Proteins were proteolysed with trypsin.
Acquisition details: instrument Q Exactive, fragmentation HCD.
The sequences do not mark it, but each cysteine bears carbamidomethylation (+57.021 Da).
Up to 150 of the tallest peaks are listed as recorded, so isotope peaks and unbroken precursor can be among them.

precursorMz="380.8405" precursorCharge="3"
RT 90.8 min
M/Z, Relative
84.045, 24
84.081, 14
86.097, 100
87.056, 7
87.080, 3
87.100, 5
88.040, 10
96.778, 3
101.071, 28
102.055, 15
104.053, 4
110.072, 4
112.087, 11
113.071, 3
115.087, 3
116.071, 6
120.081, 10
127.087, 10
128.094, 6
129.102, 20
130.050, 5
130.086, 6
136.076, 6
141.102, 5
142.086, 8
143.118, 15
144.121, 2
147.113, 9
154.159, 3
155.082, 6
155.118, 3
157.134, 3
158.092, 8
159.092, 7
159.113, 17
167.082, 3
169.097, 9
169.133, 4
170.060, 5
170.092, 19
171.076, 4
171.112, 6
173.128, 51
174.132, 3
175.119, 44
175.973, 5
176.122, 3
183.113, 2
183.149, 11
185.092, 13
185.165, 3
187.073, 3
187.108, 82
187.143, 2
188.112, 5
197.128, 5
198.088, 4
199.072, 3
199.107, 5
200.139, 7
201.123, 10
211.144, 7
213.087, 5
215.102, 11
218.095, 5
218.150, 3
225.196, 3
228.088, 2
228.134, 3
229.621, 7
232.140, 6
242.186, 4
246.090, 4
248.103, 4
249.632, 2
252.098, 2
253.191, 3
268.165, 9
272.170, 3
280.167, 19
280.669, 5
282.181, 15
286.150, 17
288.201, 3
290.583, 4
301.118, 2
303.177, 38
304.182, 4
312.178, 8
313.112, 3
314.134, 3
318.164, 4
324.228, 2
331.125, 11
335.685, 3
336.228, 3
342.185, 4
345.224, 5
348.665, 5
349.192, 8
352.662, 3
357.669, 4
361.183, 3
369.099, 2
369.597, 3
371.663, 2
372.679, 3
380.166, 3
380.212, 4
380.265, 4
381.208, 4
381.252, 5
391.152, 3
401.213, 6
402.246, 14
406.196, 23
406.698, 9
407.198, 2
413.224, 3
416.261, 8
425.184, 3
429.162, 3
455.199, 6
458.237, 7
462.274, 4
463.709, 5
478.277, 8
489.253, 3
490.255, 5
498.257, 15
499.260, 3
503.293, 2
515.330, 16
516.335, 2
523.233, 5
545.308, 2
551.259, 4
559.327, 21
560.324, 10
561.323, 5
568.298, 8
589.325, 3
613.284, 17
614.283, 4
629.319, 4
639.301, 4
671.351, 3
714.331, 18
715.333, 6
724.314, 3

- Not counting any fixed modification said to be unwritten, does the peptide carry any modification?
  Modifications to report: none.

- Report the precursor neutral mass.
  Multiplying (m/z − 1.00728) by 3 gives a neutral mass of 1139.500 Da.

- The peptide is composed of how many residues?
  Number of residues: 9.

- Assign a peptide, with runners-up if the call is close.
  DVDPTDWHR
ID confidence: secure, 99%

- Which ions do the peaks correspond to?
  88.040 a1 | 110.072 H immonium | 112.087 R-NH3 immonium | 158.092 y1-NH3 | 159.092 W immonium | 175.119 y1 | 176.122 y1 M+1 | 187.108 a2 | 188.112 a2 M+1 | 215.102 b2 | 249.632 y3 2+ | 312.178 y2 | 314.134 int. DPT | 348.665 y5-H2O 2+ | 357.669 y5 2+ | 406.196 y6 2+ | 406.698 y6 2+ M+1 | 407.198 y6 2+ M+2 | 429.162 int. DPTD | 455.199 y7-NH3 2+ | 463.709 y7 2+ | 498.257 y3 | 499.260 y3 M+1 | 613.284 y4 | 614.283 y4 M+1 | 714.331 y5 | 715.333 y5 M+1